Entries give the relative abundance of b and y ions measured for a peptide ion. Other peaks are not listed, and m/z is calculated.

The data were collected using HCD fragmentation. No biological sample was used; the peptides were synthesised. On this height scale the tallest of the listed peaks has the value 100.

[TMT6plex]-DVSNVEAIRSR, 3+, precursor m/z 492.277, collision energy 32
175.119	13	y1
209.630	1	y3++
262.151	8	y2
301.690	43	y5++
345.197	11	b1
366.212	4	y6++
415.746	7	y7++
418.252	3	y3
444.266	19	b2
472.767	3	y8++
516.283	10	y9++
531.298	22	b3
565.817	50	y10++
602.373	18	y5
607.341	13	b9++
645.341	100	b4
650.857	16	b10++
731.416	15	y6
744.409	28	b5
830.484	2	y7
873.452	22	b6
944.489	6	b7
1031.559	2	y9
1057.573	2	b8

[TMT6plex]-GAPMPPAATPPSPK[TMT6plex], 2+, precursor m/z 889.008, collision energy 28
287.192	7	b1
358.229	45	b2
376.276	12	y1
455.282	5	b3
473.328	45	y2
547.824	2	y9++
560.361	8	y3
586.322	74	b4
596.350	55	y10++
657.413	9	y4
683.375	4	b5
710.397	10	y12++
745.916	4	y13++
754.466	100	y5
851.465	9	b7
855.514	18	y6
922.502	20	b8
926.551	4	y7
1023.549	40	b9
1094.641	9	y9
1191.693	33	y10
1304.687	8	b12
1419.787	11	y12

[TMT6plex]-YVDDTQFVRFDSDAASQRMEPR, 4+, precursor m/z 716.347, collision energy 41
175.119	44	y1
272.172	100	y2
344.682	1	y5++
393.234	14	b1
401.214	2	y3
452.227	7	y7++
492.302	8	b2
523.264	22	y9++
532.255	8	y4
607.329	16	b3
624.294	7	y11++
677.354	2	b9++
681.807	3	y12++
714.345	5	y18+++
722.356	28	b4
755.341	4	y13++
777.712	1	b18+++
808.401	6	b11++
821.392	2	b19+++
823.404	6	b5
824.052	1	y21+++
864.406	2	b20+++
909.431	17	b13++
944.949	4	b14++
951.462	8	b6
980.468	3	b15++
1045.521	1	y9
1098.531	3	b7
1197.599	1	b8

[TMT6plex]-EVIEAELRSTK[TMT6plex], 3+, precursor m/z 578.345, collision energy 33
359.213	7	b1
360.732	2	y4++
376.276	4	y1
417.274	100	y5++
458.281	7	b2
477.323	7	y2
517.314	33	y7++
564.355	20	y3
571.365	8	b3
581.835	2	y8++
585.340	9	b8++
628.856	1	b9++
638.377	6	y9++
679.380	1	b10++
687.911	9	y10++
700.408	17	b4
771.445	9	b5
900.488	27	b6
1013.572	1	b7